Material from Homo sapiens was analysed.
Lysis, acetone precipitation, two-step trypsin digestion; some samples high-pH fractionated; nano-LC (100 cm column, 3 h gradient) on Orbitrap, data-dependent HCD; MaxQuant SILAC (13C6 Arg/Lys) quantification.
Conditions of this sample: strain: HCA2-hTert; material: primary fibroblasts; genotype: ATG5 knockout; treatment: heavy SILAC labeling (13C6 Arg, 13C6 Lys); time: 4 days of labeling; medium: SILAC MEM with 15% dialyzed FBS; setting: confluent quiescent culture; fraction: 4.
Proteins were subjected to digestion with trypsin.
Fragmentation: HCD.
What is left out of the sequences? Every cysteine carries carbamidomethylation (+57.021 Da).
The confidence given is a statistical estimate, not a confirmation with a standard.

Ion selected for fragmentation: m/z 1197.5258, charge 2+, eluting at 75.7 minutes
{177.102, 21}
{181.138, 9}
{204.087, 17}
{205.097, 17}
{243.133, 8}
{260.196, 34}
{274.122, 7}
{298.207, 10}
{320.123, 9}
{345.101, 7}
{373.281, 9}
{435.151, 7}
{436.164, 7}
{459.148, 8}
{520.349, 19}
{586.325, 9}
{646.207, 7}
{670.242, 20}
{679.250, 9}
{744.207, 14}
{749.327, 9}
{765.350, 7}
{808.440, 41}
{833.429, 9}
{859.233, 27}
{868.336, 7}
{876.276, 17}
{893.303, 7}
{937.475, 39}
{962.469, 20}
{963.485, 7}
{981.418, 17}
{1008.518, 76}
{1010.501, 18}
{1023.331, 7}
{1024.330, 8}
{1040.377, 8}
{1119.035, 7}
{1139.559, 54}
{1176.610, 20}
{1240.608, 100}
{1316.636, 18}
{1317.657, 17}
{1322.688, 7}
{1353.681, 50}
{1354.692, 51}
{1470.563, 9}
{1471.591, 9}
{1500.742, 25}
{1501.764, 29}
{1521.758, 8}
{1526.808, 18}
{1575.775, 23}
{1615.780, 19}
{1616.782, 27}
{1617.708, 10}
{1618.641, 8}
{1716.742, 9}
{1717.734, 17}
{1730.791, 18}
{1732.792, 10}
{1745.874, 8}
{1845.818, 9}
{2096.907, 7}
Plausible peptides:
#1 GFDDNNDDFLTMAECQFIIK selected as M+1, probable
Modified residues: only the fixed ones
Intensity explained: 57%
From protein: Anoctamin-10 (ANO10, Q9NW15)
Protein positions: 110-129
Taxon: Homo sapiens
Neutral mass: 2393.037 Da (M+1 peak)
Stretches of unproven order: G1-F2, C15-Q16, I19-K20
Peak labels:
{177.102, 21} a2
{181.138, 9} none
{204.087, 17} none
{205.097, 17} b2
{243.133, 8} none
{260.196, 34} y2
{274.122, 7} none
{298.207, 10} none
{320.123, 9} b3
{345.101, 7} internal DDN
{373.281, 9} y3
{435.151, 7} b4
{436.164, 7} internal CQF
{459.148, 8} internal DDNN
{520.349, 19} y4
{586.325, 9} none
{646.207, 7} b6-NH3
{670.242, 20} none
{679.250, 9} none
{744.207, 14} none
{749.327, 9} none
{765.350, 7} none
{808.440, 41} y6
{833.429, 9} none
{859.233, 27} none
{868.336, 7} none
{876.276, 17} none
{893.303, 7} none
{937.475, 39} y7
{962.469, 20} none
{963.485, 7} none
{981.418, 17} none
{1008.518, 76} y8
{1010.501, 18} none
{1023.331, 7} b9-NH3
{1024.330, 8} b9-NH3 13C
{1040.377, 8} none
{1119.035, 7} none
{1139.559, 54} y9
{1176.610, 20} none
{1240.608, 100} y10
{1316.636, 18} none
{1317.657, 17} none
{1322.688, 7} none
{1353.681, 50} y11
{1354.692, 51} y11 13C
{1470.563, 9} none
{1471.591, 9} none
{1500.742, 25} y12
{1501.764, 29} none
{1521.758, 8} none
{1526.808, 18} none
{1575.775, 23} none
{1615.780, 19} y13
{1616.782, 27} y13 13C
{1617.708, 10} none
{1618.641, 8} none
{1716.742, 9} none
{1717.734, 17} none
{1730.791, 18} y14
{1732.792, 10} none
{1745.874, 8} none
{1845.818, 9} none
{2096.907, 7} none